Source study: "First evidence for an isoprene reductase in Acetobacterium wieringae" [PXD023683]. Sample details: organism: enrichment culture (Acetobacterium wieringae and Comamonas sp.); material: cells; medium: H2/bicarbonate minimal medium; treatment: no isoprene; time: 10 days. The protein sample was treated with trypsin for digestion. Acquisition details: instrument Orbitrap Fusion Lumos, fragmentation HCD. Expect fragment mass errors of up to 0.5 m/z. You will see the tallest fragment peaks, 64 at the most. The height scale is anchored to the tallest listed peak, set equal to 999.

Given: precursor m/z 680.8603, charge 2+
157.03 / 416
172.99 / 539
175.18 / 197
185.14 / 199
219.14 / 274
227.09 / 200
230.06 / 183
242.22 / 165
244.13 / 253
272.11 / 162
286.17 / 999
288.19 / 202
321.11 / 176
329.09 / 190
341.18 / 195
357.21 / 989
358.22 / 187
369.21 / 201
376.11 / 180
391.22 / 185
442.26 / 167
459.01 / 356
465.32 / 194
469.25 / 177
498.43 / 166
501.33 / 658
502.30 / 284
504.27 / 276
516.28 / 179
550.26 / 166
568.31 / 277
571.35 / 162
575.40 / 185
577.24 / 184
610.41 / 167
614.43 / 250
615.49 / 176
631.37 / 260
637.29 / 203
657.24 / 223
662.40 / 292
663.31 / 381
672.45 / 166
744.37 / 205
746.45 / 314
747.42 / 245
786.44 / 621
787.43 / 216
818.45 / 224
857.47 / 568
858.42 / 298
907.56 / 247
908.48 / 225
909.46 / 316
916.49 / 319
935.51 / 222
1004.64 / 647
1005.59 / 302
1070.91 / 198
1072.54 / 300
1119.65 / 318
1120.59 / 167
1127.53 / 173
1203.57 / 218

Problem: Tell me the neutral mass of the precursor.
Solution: With 1.00728 as the proton mass, (m/z − 1.00728) × 2 = 1359.706 Da.

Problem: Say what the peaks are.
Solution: [(501.33, "y5"), (614.43, "y6 +I"), (786.44, "y8 +GD"), (857.47, "y9 +A"), (1004.64, "y10 +F"), (172.99, "b1 +[Carbamyl]-E"), (286.17, "b2 +L"), (357.21, "b3 +A"), (504.27, "b4 +F"), (575.40, "b5 +A"), (358.22, "b3 13C"), (502.30, "y5 13C"), (787.43, "y8 13C"), (858.42, "y9 13C"), (1005.59, "y10 13C")]

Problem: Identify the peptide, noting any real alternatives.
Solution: [Carbamyl]-ELAFAGDIPGVTK
Confidence: strong
Alternatives: none

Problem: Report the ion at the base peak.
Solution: The peak at m/z 286.17 is assigned to b2, which represents the first 2 residues (EL), charge 1+.

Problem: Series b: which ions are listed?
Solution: b1, b2, b3, b4 and b5.

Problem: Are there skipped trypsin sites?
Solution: None.

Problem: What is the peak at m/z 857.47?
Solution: The ion observed at m/z 857.47 is y9. It represents the last 9 residues (AGDIPGVTK), charge 1+.